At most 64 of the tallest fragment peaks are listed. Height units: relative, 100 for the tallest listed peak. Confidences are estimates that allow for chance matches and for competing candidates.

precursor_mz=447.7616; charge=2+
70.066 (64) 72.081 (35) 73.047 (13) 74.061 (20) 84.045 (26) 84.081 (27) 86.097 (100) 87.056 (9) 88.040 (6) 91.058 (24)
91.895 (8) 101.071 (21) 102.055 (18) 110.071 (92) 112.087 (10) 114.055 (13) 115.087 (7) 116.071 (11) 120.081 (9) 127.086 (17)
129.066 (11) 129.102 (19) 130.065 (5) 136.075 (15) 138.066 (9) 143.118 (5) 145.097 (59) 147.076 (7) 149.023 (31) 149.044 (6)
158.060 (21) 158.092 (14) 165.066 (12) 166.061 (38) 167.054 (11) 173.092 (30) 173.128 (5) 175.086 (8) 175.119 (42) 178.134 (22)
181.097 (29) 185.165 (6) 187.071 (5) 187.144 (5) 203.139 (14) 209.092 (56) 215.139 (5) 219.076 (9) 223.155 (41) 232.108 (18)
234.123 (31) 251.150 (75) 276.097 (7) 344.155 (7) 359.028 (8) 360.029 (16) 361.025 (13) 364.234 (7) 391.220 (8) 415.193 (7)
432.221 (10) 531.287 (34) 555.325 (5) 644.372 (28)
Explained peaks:
Imm-L/I 86.10
Imm-H 110.07
b2+ 251.15
y1+ 175.12
a2+ 223.16
Imm-V 72.08
y5+ 531.29
y6+ 644.37
Imm-E-H2O 84.05
Imm-E 102.06
y1-NH3+ 158.09
Imm-R-NH3 112.09
y4+ 432.22
y7++ 391.22
y4-NH3+ 415.19
y3-NH3+ 344.16
b3+ 364.23
Possible peptides:
- LHIVAGER: confident, 99%
Precursor mass error: +0.4 ppm | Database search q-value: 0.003 | Precursor neutral mass: 893.509 Da

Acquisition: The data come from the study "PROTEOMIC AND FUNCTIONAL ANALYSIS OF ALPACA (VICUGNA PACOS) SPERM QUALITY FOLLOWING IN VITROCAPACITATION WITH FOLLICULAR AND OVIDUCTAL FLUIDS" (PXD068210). The sample analysed here came from Vicugna pacos. Recorded for this sample: material: follicular fluid; time: preovulatory (7-9 mm follicles). Proteins were proteolysed with trypsin. Acquired on Q Exactive with HCD.